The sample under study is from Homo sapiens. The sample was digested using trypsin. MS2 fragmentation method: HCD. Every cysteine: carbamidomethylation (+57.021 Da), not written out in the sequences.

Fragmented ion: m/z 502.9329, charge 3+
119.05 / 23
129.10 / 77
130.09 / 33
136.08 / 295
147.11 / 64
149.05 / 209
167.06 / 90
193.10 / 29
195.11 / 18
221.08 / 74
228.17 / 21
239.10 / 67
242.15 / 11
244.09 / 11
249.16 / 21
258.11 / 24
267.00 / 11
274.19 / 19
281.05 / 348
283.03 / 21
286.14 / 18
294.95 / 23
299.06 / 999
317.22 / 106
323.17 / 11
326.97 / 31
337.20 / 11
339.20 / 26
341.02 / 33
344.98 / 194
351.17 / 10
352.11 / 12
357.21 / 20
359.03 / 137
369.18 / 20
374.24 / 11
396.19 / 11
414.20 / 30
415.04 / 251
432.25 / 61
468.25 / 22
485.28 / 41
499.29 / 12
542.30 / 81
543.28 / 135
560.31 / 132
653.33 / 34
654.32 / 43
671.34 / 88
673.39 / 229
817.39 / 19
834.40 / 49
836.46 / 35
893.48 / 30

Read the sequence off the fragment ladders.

For the precursor at m/z 502.9329 in charge state 3+, the neutral mass is 1505.777 Da.

We read the y series from the C-terminus, starting from water plus a proton (19.018):
y1 147.11: +128.09 = K
y3 317.22: +170.11 = a mass that would fit A + V, or G + L/I
y4 432.25: +115.03 = D
y5 560.31: +128.06 = Q
y6 673.39: +113.08 = L/I
y7 836.46: +163.07 = Y
y8 893.48: +57.02 = G
The gap from the last y ion to the whole peptide (MH+) is 613.30, which corresponds to a gap of unknown composition

b ions, from the N-terminus, starting at a proton (1.007):
b2 228.17: +227.16 = a mass that would fit K + V
b3 357.21: +129.04 = E
b4 485.28: +128.07 = Q
b? 671.34: +186.06 = a mass that would fit W, or A + D, or E + G
b? 834.40: +163.06 = Y

Given the precursor mass, the b ion at 485.28 and the y ion at 893.48 break bonds that are 129.03 apart: E

Putting the steps together: [227.16]EQEGYLQD[170.11]K. This is not a full sequence. Mass does not tell L from I, so L stands for either.

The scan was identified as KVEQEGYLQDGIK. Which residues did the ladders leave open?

- KV: calculated 227.163, observed 227.16
- GI: calculated 170.106, observed 170.11
The whole peptide comes to 1505.773 Da, against 1505.777 measured.

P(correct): 99%
Peak annotations: y1-18 129.10, y1-17 130.09, imm Y 136.08, y1 147.11, b2 228.17, int DGI 286.14, y3 317.22, y6^2 337.20, b3-18 339.20, b3 357.21, int LQDG 414.20, y4 432.25, b4-17 468.25, b4 485.28, y5-18 542.30, y5-17 543.28, y5 560.31, b6-18 653.33, b6-17 654.32, b6 671.34, y6 673.39, b7 834.40, y7 836.46, y8 893.48